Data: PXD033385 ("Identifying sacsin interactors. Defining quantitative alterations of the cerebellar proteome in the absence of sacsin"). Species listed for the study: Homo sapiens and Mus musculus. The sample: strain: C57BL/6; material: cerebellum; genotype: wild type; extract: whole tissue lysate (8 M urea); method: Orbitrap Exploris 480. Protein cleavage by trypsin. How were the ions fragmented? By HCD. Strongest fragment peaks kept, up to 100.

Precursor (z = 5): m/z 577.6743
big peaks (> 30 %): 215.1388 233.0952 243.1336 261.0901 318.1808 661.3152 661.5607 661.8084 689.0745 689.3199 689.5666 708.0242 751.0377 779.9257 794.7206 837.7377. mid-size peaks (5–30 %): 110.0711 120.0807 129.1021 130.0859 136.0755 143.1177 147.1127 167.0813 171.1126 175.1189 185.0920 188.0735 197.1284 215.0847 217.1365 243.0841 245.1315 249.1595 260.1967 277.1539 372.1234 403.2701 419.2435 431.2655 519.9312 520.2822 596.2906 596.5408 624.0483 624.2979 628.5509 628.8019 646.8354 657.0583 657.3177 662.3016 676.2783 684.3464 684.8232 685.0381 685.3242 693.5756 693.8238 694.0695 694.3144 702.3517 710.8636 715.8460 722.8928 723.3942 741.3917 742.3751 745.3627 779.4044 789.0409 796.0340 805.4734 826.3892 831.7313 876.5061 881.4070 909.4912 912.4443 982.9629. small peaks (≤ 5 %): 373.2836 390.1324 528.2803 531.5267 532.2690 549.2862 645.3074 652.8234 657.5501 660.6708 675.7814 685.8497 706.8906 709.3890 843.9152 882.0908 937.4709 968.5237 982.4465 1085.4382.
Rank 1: LEMEMEAARHEHQVMLMRQDLMR
Chance of being right: 0.99
Could also be: nothing close
PTMs: none | Chemical formula: C118H198N38O36S5 | Monoisotopic mass: 2883.3434 Da | Mass error: -2.9 ppm | Residues the ladder does not order: L1-E2, V14-D20, L21-M22
Matched peaks:
110.0711: Imm-H
175.1189: y(1)
215.1388: a(2)
243.1336: b(2)
372.1234: internal EME-H2O
390.1324: internal EME
419.2435: y(3)
519.9312: y(12)+++
645.3074: y(5)-NH3
646.8354: y(10)++
660.6708: y(15)+++
684.3464: y(16)+++
702.3517: y(11)-NH3++
708.0242: y(17)+++
710.8636: y(11)++
751.0377: y(18)+++
794.7206: y(19)+++
837.7377: y(20)+++
843.9152: y(13)++
881.4070: y(21)+++
912.4443: y(14)++